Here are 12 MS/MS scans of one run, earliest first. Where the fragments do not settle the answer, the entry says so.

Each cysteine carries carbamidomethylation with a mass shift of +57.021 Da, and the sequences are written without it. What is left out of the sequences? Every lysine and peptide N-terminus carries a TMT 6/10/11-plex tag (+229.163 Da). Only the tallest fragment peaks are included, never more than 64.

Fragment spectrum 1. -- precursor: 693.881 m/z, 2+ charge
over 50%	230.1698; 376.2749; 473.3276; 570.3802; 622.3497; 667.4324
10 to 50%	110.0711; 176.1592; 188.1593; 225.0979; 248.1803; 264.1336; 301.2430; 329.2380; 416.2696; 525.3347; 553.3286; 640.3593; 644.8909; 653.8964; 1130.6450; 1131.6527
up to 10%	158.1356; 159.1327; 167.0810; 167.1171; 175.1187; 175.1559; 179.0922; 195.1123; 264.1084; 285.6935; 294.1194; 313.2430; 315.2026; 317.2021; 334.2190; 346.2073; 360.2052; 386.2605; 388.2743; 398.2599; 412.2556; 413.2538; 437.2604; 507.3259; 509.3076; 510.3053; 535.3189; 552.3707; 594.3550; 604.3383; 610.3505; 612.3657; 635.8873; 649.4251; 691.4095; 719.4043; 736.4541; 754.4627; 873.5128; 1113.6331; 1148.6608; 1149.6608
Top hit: VSHS[Phospho]PPPK
Certainty: firm, 99%
Precursor neutral mass: 1385.747 Da
Annotated peaks:
376.27 → y1
473.33 → y2
570.38 → y3
667.43 → y4
334.22 → y4++
329.24 → b1
416.27 → b2
553.33 → b3
552.37 → y3-H2O
649.43 → y4-H2O
736.45 → y5-H3PO4
873.51 → y6-H3PO4
437.26 → y6-H3PO4++
398.26 → b2-H2O
535.32 → b3-H2O
622.35 → b4-H3PO4
719.40 → b5-H3PO4
360.21 → b5-H3PO4++
301.24 → a1
388.27 → a2
525.33 → a3
644.89 → precursor-H3PO4++
167.12 → int. PP-CO
195.11 → int. PP
225.10 → int. SH
110.07 → imm(H)
230.17 → tag ion

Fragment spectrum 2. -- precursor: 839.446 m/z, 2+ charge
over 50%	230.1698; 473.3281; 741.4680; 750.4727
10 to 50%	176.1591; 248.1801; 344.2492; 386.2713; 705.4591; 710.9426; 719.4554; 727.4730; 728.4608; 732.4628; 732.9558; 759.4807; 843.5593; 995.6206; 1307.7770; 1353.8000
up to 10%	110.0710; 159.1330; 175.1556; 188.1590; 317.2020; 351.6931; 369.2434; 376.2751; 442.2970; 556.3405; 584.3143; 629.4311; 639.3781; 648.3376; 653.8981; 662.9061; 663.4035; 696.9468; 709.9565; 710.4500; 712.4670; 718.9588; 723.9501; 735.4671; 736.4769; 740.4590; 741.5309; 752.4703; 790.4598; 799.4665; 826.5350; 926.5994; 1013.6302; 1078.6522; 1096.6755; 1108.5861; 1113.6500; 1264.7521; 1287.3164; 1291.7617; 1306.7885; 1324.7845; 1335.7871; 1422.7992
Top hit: RT[Phospho]ST[Phospho]LTRPK
Certainty: fair, 75%
Runners-up: RTS[Phospho]T[Phospho]LTRPK, speculative, 10%; RT[Phospho]STLT[Phospho]RPK, speculative, 10%
Localization is not certain.
Precursor neutral mass: 1676.877 Da
Annotated peaks (top candidate):
376.28 → y1
473.33 → y2
629.43 → y3
843.56 → y5
386.27 → b1
712.47 → y4-H2O
826.54 → y5-NH3
926.60 → y6-H3PO4
1013.63 → y7-H3PO4
556.34 → b3-H3PO4
790.46 → precursor-H3PO4++
230.17 → tag ion

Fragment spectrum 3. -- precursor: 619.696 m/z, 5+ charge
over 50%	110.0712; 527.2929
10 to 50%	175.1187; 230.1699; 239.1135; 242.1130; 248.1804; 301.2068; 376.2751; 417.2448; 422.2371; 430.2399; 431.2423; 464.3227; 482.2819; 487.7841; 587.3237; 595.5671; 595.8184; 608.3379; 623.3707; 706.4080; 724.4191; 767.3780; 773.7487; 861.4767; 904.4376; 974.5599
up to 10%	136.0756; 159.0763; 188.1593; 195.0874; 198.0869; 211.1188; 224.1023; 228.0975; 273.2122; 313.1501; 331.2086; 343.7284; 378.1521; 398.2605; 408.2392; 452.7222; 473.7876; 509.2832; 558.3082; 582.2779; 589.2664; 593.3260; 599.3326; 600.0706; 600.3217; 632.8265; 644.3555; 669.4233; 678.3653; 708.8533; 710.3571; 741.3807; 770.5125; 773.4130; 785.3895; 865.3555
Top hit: APPQTHLPSGASSGTGSASATHGGGS[Phospho]PPGTR
Certainty: good, 90%
Precursor neutral mass: 3093.444 Da
Annotated peaks:
175.12 → y1
430.24 → y4
527.29 → y5
865.36 → y9
301.21 → b1
398.26 → b2
623.37 → b4
724.42 → b5
861.48 → b6
431.24 → b6++
974.56 → b7
487.78 → b7++
608.34 → b10++
509.28 → y5-H2O
710.36 → y8-H3PO4
767.38 → y9-H3PO4
904.44 → y10-H3PO4
452.72 → y10-H3PO4++
582.28 → y13-H3PO4++
706.41 → b5-H2O
422.24 → b6-H2O++
599.33 → b10-H2O++
678.37 → b12-H2O++
273.21 → a1
159.08 → int. AS
195.09 → int. HG
211.12 → int. TH-CO
224.10 → int. PSG-H2O
239.11 → int. TH
242.11 → int. PSG
313.15 → int. PSGA
110.07 → imm(H)
230.17 → tag ion

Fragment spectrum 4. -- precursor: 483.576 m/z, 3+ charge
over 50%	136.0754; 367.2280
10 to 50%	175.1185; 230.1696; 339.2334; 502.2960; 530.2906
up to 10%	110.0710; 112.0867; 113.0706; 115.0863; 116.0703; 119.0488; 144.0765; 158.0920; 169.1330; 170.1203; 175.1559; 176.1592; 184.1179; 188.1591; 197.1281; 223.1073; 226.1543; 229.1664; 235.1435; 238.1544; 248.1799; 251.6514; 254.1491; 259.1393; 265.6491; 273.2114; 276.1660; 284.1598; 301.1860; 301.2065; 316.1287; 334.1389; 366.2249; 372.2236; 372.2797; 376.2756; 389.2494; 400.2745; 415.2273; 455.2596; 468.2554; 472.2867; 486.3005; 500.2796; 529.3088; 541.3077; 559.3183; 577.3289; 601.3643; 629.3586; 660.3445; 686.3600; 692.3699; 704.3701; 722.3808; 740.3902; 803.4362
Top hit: HYVYST[Phospho]LTR
Certainty: tentative, 55%
Runners-up: HYVYS[Phospho]TLTR, speculative, 20%; HYVY[Phospho]STLTR, speculative, 20%
Localization is not certain.
Precursor neutral mass: 1447.706 Da
Annotated peaks (top candidate):
175.12 → y1
276.17 → y2
389.25 → y3
367.23 → b1
184.12 → b1++
530.29 → b2
265.65 → b2++
629.36 → b3
158.09 → y1-NH3
259.14 → y2-NH3
372.22 → y3-NH3
472.29 → y4-H3PO4
559.32 → y5-H3PO4
722.38 → y6-H3PO4
339.23 → a1
502.30 → a2
601.36 → a3
110.07 → imm(H)
112.09 → imm(R-NH3)
136.08 → imm(Y)
230.17 → tag ion

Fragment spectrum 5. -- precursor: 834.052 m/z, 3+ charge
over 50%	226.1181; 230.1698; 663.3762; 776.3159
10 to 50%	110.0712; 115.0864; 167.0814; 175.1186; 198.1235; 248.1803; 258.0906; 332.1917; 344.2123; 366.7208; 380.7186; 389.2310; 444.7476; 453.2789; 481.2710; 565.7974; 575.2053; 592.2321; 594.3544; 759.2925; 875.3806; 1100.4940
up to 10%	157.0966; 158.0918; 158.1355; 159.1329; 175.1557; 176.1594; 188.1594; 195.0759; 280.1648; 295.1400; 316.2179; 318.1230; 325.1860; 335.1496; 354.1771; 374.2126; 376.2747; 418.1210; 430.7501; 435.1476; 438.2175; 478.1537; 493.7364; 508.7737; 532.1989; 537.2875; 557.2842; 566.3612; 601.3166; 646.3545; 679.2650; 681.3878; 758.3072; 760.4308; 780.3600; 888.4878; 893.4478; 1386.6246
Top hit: NHLS[Phospho]PQQGGATPQVPSPCCR
Certainty: firm, 99%
Precursor neutral mass: 2499.134 Da
Annotated peaks:
175.12 → y1
335.15 → y2
592.23 → y4
679.27 → y5
776.32 → y6
875.38 → y7
1100.49 → y9
1386.62 → y13
344.21 → b1
481.27 → b2
594.35 → b3
493.74 → b6++
158.09 → y1-NH3
318.12 → y2-NH3
478.15 → y3-NH3
575.21 → y4-NH3
758.31 → y6-H2O
759.29 → y6-NH3
663.38 → b4-H3PO4
332.19 → b4-H3PO4++
760.43 → b5-H3PO4
380.72 → b5-H3PO4++
888.49 → b6-H3PO4
444.75 → b6-H3PO4++
508.77 → b7-H3PO4++
537.29 → b8-H3PO4++
565.80 → b9-H3PO4++
601.32 → b10-H3PO4++
316.22 → a1
453.28 → a2
566.36 → a3
198.12 → int. PQ-CO
226.12 → int. PQ
258.09 → int. PC
325.19 → int. PQV
354.18 → int. PQQ
418.12 → int. PCC
110.07 → imm(H)
230.17 → tag ion

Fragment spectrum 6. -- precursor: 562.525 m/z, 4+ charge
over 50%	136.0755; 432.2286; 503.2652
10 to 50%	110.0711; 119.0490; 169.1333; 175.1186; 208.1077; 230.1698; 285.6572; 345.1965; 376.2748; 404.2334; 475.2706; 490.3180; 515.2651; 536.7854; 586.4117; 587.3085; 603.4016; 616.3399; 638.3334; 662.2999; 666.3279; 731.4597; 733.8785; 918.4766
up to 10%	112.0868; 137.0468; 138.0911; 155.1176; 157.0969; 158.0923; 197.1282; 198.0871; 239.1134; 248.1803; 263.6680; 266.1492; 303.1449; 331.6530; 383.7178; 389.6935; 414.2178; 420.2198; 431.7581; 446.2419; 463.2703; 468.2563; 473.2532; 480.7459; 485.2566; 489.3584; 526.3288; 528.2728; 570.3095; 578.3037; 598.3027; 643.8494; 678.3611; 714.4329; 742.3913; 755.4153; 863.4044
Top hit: DSAYQS[Phospho]ITHYRPVSASR
Certainty: good, 95%
Precursor neutral mass: 2246.071 Da
Annotated peaks:
175.12 → y1
420.22 → y4
616.34 → y6
468.26 → y8++
536.79 → y9++
587.31 → y10++
643.85 → y11++
345.20 → b1
432.23 → b2
503.27 → b3
666.33 → b4
158.09 → y1-NH3
755.42 → y7-NH3
918.48 → y8-NH3
528.27 → y9-NH3++
578.30 → y10-H2O++
678.36 → y12-H3PO4++
742.39 → y13-H3PO4++
414.22 → b2-H2O
485.26 → b3-H2O
863.40 → b6-H3PO4
404.23 → a2
475.27 → a3
638.33 → a4
169.13 → int. PV-CO
197.13 → int. PV
239.11 → int. TH
110.07 → imm(H)
112.09 → imm(R-NH3)
136.08 → imm(Y)
230.17 → tag ion

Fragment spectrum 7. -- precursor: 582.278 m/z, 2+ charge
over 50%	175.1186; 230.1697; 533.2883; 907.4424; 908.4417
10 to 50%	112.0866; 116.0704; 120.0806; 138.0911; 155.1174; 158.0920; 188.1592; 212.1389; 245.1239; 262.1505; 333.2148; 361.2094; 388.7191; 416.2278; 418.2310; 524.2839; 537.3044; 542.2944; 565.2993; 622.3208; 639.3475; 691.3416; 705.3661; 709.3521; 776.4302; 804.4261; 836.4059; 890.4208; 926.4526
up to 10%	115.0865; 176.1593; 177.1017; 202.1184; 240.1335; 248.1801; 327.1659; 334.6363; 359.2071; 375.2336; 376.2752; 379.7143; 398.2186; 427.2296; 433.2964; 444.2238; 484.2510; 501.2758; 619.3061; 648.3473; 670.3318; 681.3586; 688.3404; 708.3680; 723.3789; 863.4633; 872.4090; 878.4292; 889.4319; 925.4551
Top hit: MGFGS[Phospho]ISR
Certainty: firm, 98%
Precursor neutral mass: 1162.541 Da
Annotated peaks:
175.12 → y1
262.15 → y2
375.23 → y3
361.21 → b1
418.23 → b2
565.30 → b3
622.32 → b4
158.09 → y1-NH3
245.12 → y2-NH3
501.28 → y5-H3PO4
648.35 → y6-H3PO4
705.37 → y7-H3PO4
691.34 → b5-H3PO4
804.43 → b6-H3PO4
333.21 → a1
537.30 → a3
533.29 → precursor-H3PO4++
112.09 → imm(R-NH3)
120.08 → imm(F)
230.17 → tag ion

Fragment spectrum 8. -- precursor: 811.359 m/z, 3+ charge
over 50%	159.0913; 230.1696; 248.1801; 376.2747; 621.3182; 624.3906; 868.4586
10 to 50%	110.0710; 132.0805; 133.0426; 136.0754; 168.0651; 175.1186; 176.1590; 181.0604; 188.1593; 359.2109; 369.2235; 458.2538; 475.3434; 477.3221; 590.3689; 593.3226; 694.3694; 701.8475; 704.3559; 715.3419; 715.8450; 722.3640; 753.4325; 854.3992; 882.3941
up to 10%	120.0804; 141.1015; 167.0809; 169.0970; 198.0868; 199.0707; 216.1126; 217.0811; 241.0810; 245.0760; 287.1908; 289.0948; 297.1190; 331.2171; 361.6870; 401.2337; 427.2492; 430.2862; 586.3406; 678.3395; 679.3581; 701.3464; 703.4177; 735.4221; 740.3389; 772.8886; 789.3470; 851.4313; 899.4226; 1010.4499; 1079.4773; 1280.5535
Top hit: GGGGYTCQS[Phospho]GSGWDEFTK
Certainty: tentative, 50%
Runners-up: GGGGYTCQSGS[Phospho]GWDEFTK, tentative, 45%
Localization is not certain.
Precursor neutral mass: 2431.055 Da
Annotated peaks (top candidate):
376.27 → y1
477.32 → y2
624.39 → y3
753.43 → y4
868.46 → y5
287.19 → b1
401.23 → b3
458.25 → b4
621.32 → b5
722.36 → b6
882.39 → b7
1010.45 → b8
735.42 → y4-H2O
851.43 → y5-NH3
704.36 → b6-H2O
1079.48 → b9-H3PO4
1280.55 → b12-H3PO4
593.32 → a5
694.37 → a6
854.40 → a7
217.08 → int. DE-CO
245.08 → int. DE
289.09 → int. CQ
120.08 → imm(F)
133.04 → imm(C(cam))
136.08 → imm(Y)
159.09 → imm(W)
230.17 → tag ion

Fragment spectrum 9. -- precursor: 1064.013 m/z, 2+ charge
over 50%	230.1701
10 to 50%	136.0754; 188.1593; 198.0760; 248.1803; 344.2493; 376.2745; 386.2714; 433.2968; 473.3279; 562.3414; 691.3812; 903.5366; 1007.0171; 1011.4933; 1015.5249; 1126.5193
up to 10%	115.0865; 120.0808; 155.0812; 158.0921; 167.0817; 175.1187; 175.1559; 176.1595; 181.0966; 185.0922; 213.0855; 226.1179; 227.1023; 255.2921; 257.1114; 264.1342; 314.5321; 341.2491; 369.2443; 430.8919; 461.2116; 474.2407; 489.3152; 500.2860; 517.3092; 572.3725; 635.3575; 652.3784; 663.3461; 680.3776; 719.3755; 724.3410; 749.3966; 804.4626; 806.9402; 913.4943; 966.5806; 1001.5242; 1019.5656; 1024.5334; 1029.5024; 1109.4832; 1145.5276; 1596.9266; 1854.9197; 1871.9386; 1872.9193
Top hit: RMYS[Phospho]FDDVLEEGK
Certainty: firm, 99%
Precursor neutral mass: 2126.011 Da
Annotated peaks:
376.27 → y1
433.30 → y2
562.34 → y3
691.38 → y4
804.46 → y5
903.54 → y6
724.34 → y10++
386.27 → b1
517.31 → b2
680.38 → b3
1109.48 → b6
1001.52 → y7-NH3
500.29 → b2-NH3
663.35 → b3-NH3
749.40 → b4-H3PO4
1011.49 → b6-H3PO4
1126.52 → b7-H3PO4
489.32 → a2
652.38 → a3
120.08 → imm(F)
136.08 → imm(Y)
230.17 → tag ion

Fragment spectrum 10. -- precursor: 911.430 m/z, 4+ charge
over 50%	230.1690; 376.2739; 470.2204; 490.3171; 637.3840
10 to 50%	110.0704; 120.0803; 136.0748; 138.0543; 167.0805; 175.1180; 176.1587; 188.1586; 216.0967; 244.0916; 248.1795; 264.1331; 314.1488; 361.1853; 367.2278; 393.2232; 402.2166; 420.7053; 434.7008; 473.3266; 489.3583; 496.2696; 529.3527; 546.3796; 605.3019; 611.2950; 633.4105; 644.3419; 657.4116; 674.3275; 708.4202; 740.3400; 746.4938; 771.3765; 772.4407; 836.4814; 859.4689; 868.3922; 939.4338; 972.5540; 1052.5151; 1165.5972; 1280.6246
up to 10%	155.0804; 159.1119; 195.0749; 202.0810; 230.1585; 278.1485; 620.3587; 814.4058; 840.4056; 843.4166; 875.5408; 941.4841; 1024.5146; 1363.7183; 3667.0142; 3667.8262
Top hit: HEDEQALLDQNSQT[Phospho]PPPS[Phospho]PFSVQAFNK
Certainty: tentative, 50%
Runners-up: HEDEQALLDQNSQT[Phospho]PPPSPFS[Phospho]VQAFNK, speculative, 20%; HEDEQALLDQNS[Phospho]QTPPPS[Phospho]PFSVQAFNK, speculative, 15%; HEDEQALLDQNS[Phospho]QTPPPSPFS[Phospho]VQAFNK, speculative, 5%
Localization is not certain.
Precursor neutral mass: 3641.691 Da
Annotated peaks (top candidate):
376.27 → y1
490.32 → y2
637.38 → y3
708.42 → y4
836.48 → y5
814.41 → y12++
367.23 → b1
496.27 → b2
611.30 → b3
740.34 → b4
868.39 → b5
434.70 → b5++
939.43 → b6
470.22 → b6++
1052.52 → b7
1165.60 → b8
1280.62 → b9
620.36 → y3-NH3
840.41 → a5
1024.51 → a7
202.08 → int. NS
216.10 → int. SQ
244.09 → int. DQ
110.07 → imm(H)
120.08 → imm(F)
230.17 → tag ion

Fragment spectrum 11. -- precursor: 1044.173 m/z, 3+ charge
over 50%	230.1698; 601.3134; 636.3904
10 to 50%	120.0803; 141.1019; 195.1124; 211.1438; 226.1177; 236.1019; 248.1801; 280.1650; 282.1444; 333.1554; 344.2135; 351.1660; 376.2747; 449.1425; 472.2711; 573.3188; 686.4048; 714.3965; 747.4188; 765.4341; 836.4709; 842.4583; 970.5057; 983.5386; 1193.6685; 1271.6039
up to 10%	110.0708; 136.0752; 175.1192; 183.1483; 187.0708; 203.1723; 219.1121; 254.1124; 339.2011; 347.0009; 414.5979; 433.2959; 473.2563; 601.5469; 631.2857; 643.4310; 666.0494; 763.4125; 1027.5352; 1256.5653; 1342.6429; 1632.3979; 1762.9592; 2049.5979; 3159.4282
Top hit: NQEIQQGEDAFPPSS[Phospho]PLFAEPYK
Certainty: fair, 80%
Runners-up: NQEIQQGEDAFPPS[Phospho]SPLFAEPYK, speculative, 20%
Localization is not certain.
Precursor neutral mass: 3129.497 Da
Annotated peaks (top candidate):
376.27 → y1
636.39 → y3
765.43 → y4
836.47 → y5
983.54 → y6
1193.67 → y8
344.21 → b1
472.27 → b2
601.31 → b3
714.40 → b4
842.46 → b5
970.51 → b6
1027.54 → b7
1271.60 → b9
1342.64 → b10
747.42 → y4-H2O
573.32 → a3
686.40 → a4
183.15 → int. PL-CO
187.07 → int. GE
195.11 → int. PP
211.14 → int. PL
219.11 → int. AF
282.14 → int. PPS
449.14 → int. PPSS[Phospho]
120.08 → imm(F)
136.08 → imm(Y)
230.17 → tag ion

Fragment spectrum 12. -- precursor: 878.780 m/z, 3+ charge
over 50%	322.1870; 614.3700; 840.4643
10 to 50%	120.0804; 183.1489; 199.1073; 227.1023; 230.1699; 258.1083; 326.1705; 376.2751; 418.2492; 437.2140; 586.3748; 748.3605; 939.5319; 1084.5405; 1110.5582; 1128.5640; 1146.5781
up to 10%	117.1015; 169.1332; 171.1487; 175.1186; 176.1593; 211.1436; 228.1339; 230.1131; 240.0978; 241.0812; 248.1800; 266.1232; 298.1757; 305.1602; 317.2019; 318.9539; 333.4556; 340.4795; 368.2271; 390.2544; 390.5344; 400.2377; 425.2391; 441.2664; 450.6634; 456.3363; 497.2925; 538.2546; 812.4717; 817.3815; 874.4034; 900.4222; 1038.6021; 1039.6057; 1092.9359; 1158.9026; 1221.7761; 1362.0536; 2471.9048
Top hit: STPVPEVVQELPLTS[Phospho]PVDDFR
Certainty: good, 95%
Precursor neutral mass: 2633.318 Da
Annotated peaks:
175.12 → y1
322.19 → y2
437.21 → y3
748.36 → y6
317.20 → b1
418.25 → b2
614.37 → b4
840.46 → b6
939.53 → b7
1038.60 → b8
305.16 → y2-NH3
817.38 → y7-H3PO4
1128.56 → y10-H3PO4
400.24 → b2-H2O
497.29 → b3-H2O
390.25 → a2
586.37 → a4
812.47 → a6
183.15 → int. LP-CO
199.11 → int. TP
211.14 → int. LP
227.10 → int. PE
228.13 → int. VQ
230.11 → int. QE-CO
240.10 → int. QE-H2O
258.11 → int. QE
298.18 → int. TPV
326.17 → int. VPE
425.24 → int. VPEV
120.08 → imm(F)
230.17 → tag ion
1039.61 → b8 isotope

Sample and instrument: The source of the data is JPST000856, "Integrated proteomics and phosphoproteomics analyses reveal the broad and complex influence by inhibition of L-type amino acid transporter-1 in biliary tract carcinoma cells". The sample comes from Homo sapiens. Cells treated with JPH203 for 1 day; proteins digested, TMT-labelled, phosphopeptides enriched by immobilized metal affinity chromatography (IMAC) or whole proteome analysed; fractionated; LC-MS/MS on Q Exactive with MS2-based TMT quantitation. Recorded for this sample: strain: KKU-213; material: biliary tract cancer cells; extract: IMAC phosphopeptide enrichment. Digestion protease: trypsin. Tandem mass spectra were obtained on Q Exactive.